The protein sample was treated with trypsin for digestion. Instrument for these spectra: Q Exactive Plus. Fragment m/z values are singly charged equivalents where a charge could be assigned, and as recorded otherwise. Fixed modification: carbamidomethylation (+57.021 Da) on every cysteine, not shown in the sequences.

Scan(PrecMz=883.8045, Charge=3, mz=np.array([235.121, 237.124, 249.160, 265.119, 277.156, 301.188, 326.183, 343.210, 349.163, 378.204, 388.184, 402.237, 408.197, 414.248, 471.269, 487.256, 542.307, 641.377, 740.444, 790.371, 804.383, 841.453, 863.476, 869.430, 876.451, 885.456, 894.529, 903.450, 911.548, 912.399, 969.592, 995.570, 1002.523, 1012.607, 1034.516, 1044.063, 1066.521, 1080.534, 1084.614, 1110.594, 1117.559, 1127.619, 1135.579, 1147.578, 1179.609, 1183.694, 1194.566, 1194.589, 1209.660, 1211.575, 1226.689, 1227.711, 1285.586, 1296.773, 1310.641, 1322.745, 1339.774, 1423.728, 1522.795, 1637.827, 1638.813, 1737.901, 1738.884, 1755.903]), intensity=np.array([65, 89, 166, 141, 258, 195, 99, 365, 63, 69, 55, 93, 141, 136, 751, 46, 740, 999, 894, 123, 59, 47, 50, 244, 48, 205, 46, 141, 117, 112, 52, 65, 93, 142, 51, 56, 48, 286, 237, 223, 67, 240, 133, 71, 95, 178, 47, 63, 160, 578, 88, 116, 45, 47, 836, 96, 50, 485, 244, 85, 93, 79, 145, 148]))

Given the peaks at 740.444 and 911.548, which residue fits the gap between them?
A residue mass of 171.101, that of lysine (K) with carbamylation, matches the observed gap of 171.104.

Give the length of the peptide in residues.
Number of residues: 24.

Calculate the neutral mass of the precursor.
The value is 2648.392 Da, the product of (m/z − 1.00728) and 3.

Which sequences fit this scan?
YLMLPHNPNMVIVDTK[Carbamyl]VVAGAPAR (90%)

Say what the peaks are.
| m/z | ion |
|---|---|
| 235.121 | internal PH |
| 249.160 | a2 |
| 277.156 | b2 |
| 326.183 | y3-NH3 |
| 343.210 | y3 |
| 349.163 | internal PHN |
| 378.204 | b6++ |
| 388.184 | internal DTK[Carbamyl] |
| 408.197 | b3 |
| 414.248 | y4 |
| 471.269 | y5 |
| 487.256 | internal VDTK[Carbamyl] |
| 542.307 | y6 |
| 641.377 | y7 |
| 740.444 | y8 |
| 869.430 | b7 |
| 911.548 | y9 |
| 995.570 | y10-NH3 |
| 1080.534 | b9 |
| 1110.594 | y11-NH3 |
| 1127.619 | y11 |
| 1209.660 | y12-NH3 |
| 1211.575 | b10 |
| 1226.689 | y12 |
| 1310.641 | b11 |
| 1322.745 | y13-NH3 |
| 1339.774 | y13 |
| 1423.728 | b12 |
| 1522.795 | b13 |
| 1637.827 | b14 |
| 1738.884 | b15 |